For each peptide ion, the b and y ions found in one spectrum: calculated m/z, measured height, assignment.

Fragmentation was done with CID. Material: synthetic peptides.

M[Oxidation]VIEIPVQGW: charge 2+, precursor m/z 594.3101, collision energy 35
[
205.097: 0.17 (y1)
247.111: 0.01 (b2)
262.119: 0.07 (y2)
360.195: 0.04 (b3)
390.177: 0.08 (y3)
489.238: 0.16 (b4)
489.246: 0.16 (y4)
586.298: 1.00 (y5)
602.322: 0.37 (b5)
699.375: 0.03 (b6)
699.382: 0.03 (y6)
798.443: 0.05 (b7)
828.425: 0.01 (y7)
926.502: 0.11 (b8)
941.509: 0.01 (y8)
983.523: 0.23 (b9)
1040.578: 0.01 (y9)
]

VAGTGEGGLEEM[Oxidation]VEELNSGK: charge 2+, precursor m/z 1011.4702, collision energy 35
[
291.166: 0.06 (y3)
386.203: 0.02 (b5)
405.209: 0.24 (y4)
515.246: 0.09 (b6)
518.293: 0.37 (y5)
572.267: 0.06 (b7)
629.289: 0.11 (b8)
647.336: 0.45 (y6)
697.329: 0.10 (y12(2+))
742.373: 0.13 (b9)
754.351: 0.15 (y14(2+))
776.378: 0.61 (y7)
818.872: 0.10 (y15(2+))
847.383: 0.38 (y16(2+))
871.416: 0.24 (b10)
875.447: 0.49 (y8)
897.907: 0.40 (y17(2+))
926.417: 0.96 (y18(2+))
961.936: 0.40 (y19(2+))
1000.458: 0.07 (b11)
1022.482: 0.28 (y9)
1147.494: 0.16 (b12)
1151.525: 0.80 (y10)
1246.562: 0.27 (b13)
1280.568: 1.00 (y11)
1375.605: 0.27 (b14)
1393.651: 0.23 (y12)
1450.673: 0.32 (y13)
1504.647: 0.18 (b15)
1507.694: 0.69 (y14)
1617.731: 0.18 (b16)
1636.737: 0.08 (y15)
1693.759: 0.14 (y16)
1731.774: 0.12 (b17)
1794.806: 0.03 (y17)
1818.806: 0.05 (b18)
1851.828: 0.02 (y18)
1875.828: 0.04 (b19)
1922.865: 0.01 (y19)
]

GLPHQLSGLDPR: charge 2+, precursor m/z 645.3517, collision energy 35
[
268.166: 0.01 (b3)
272.172: 0.78 (y2)
367.203: 0.01 (b7(2+))
379.214: 0.01 (y7(2+))
387.199: 0.01 (y3)
405.224: 0.02 (b4)
443.243: 0.01 (y8(2+))
452.256: 0.01 (b9(2+))
500.283: 0.01 (y4)
533.283: 0.03 (b5)
557.304: 0.03 (y5)
558.296: 0.01 (b11(2+))
560.299: 0.44 (y10(2+))
616.841: 0.02 (y11(2+))
733.399: 0.03 (b7)
757.420: 0.04 (y7)
790.421: 0.01 (b8)
885.479: 0.04 (y8)
903.505: 0.06 (b9)
1018.532: 1.00 (b10)
1022.538: 0.02 (y9)
1115.584: 0.01 (b11)
1119.591: 0.01 (y10)
]

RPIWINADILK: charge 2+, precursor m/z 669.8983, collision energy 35
[
254.161: 0.03 (b2)
260.197: 0.13 (y2)
280.176: 0.01 (y5(2+))
333.708: 0.01 (b5(2+))
337.198: 0.01 (y6(2+))
367.245: 0.04 (b3)
373.281: 0.22 (y3)
390.729: 0.02 (b6(2+))
426.248: 0.05 (b7(2+))
483.761: 0.19 (b8(2+))
488.308: 0.04 (y4)
540.303: 0.08 (b9(2+))
543.321: 0.01 (y9(2+))
553.325: 0.07 (b4)
559.345: 0.03 (y5)
591.848: 0.01 (y10(2+))
596.846: 0.03 (b10(2+))
666.409: 0.01 (b5)
673.388: 0.01 (y6)
780.452: 0.05 (b6)
786.472: 0.02 (y7)
851.489: 0.05 (b7)
966.516: 1.00 (b8)
972.551: 0.03 (y8)
1079.600: 0.62 (b9)
1085.635: 0.01 (y9)
1182.688: 0.12 (y10)
1192.684: 0.49 (b10)
]

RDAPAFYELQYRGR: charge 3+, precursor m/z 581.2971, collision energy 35
[
172.090: 0.01 (b3(2+))
175.119: 0.04 (y1)
220.616: 0.01 (b4(2+))
232.140: 0.06 (y2)
256.135: 0.01 (b5(2+))
272.135: 0.12 (b2)
276.156: 0.07 (y4(2+))
329.669: 0.01 (b6(2+))
340.185: 0.02 (y5(2+))
343.172: 0.04 (b3)
388.242: 0.04 (y3)
396.727: 0.84 (y6(2+))
411.201: 0.05 (b7(2+))
440.225: 0.03 (b4)
461.249: 0.04 (y7(2+))
475.722: 0.09 (b8(2+))
511.262: 0.21 (b5)
532.264: 0.02 (b9(2+))
542.780: 0.07 (y8(2+))
551.305: 0.09 (y4)
616.315: 0.09 (y9(2+))
651.833: 0.06 (y10(2+))
658.331: 0.56 (b6)
677.825: 0.01 (b11(2+))
679.363: 0.08 (y5)
700.359: 0.35 (y11(2+))
735.878: 1.00 (y12(2+))
755.875: 0.15 (b12(2+))
784.386: 0.28 (b13(2+))
792.448: 0.10 (y6)
793.392: 0.77 (y13(2+))
821.394: 0.18 (b7)
921.490: 0.02 (y7)
950.437: 0.53 (b8)
1063.521: 0.05 (b9)
1084.553: 0.01 (y8)
1191.579: 0.03 (b10)
1231.622: 0.01 (y9)
1354.643: 0.01 (b11)
1399.712: 0.01 (y11)
1470.749: 0.01 (y12)
]

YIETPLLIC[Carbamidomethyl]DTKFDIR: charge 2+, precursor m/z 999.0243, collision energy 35
[
288.203: 0.12 (y2)
403.230: 0.07 (y3)
406.197: 0.08 (b3)
507.245: 0.04 (b4)
527.753: 0.06 (y8(2+))
550.298: 0.09 (y4)
584.295: 0.06 (y9(2+))
604.298: 0.04 (b5)
678.393: 0.10 (y5)
697.379: 0.05 (y11(2+))
717.382: 0.18 (b6)
724.379: 0.10 (b12(2+))
745.905: 0.85 (y12(2+))
779.441: 0.48 (y6)
796.429: 0.86 (y13(2+))
830.466: 0.17 (b7)
855.426: 0.14 (b14(2+))
860.951: 0.52 (y14(2+))
894.468: 0.42 (y7)
911.968: 0.07 (b15(2+))
917.493: 0.20 (y15(2+))
943.550: 0.31 (b8)
1054.499: 0.68 (y8)
1103.581: 0.09 (b9)
1167.583: 0.59 (y9)
1218.608: 0.11 (b10)
1280.667: 0.28 (y10)
1319.655: 0.03 (b11)
1393.751: 0.10 (y11)
1447.750: 0.04 (b12)
1490.804: 1.00 (y12)
1591.851: 0.25 (y13)
1594.819: 0.06 (b13)
1709.845: 0.49 (b14)
1720.894: 0.06 (y14)
1822.930: 0.18 (b15)
1833.978: 0.01 (y15)
]